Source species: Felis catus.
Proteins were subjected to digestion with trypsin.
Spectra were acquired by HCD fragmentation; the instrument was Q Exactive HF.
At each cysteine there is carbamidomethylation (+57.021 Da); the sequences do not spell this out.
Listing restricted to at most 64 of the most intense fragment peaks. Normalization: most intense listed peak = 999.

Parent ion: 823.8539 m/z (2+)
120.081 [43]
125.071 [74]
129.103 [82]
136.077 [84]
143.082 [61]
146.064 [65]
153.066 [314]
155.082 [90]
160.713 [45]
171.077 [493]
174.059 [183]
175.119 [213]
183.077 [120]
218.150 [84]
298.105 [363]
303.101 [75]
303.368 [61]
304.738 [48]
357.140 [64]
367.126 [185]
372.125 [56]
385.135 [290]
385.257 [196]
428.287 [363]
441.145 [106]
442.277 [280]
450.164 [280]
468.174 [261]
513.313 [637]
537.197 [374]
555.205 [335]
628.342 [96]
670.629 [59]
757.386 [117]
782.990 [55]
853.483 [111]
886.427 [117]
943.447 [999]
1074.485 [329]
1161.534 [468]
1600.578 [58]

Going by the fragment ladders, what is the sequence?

Precursor (2+) at m/z 823.8539: neutral mass 1645.693 Da.

y series, C-terminal residue first, counted from water plus a proton (19.018):
y1 175.119: +156.101 = R
y3 385.257: +210.138 = possibly L/I + P (order not shown)
y4 442.277: +57.020 = G
y5 513.313: +71.036 = A
y6 628.342: +115.029 = D
y7 757.386: +129.044 = E
y8 886.427: +129.041 = E
y9 943.447: +57.020 = G
y10 1074.485: +131.038 = M
y11 1161.534: +87.049 = S
End of the y ladder to MH+: 485.17 = an unassigned stretch

b ladder, starting at 1.007 for a proton, read from the N-terminus:
b ion 183.077: +182.070 = an unassigned stretch
b ion 298.105: +115.028 = D
b ion 385.135: +87.030 = S

Across the two ladders, b 385.135 to the complement of y 1161.534: 101.04 = T

Together the steps give <gap 182.070>DSTSMGEEDAG<gap 210.138>R, with each open stretch written as its mass.

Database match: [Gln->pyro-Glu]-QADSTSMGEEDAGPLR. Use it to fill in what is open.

182.070: [Gln->pyro-Glu]-QA, 182.069 by calculation
210.138: PL, 210.137 by calculation
The peptide's calculated mass is 1645.689 Da.

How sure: confident, 99%
Ions assigned:
155.082 → a2
175.119 → y1
183.077 → b2
298.105 → b3
357.140 → a4
367.126 → b4-18
385.135 → b4
385.257 → y3
442.277 → y4
468.174 → b5-18
513.313 → y5
555.205 → b6-18
628.342 → y6
757.386 → y7
886.427 → y8
943.447 → y9
1074.485 → y10
1161.534 → y11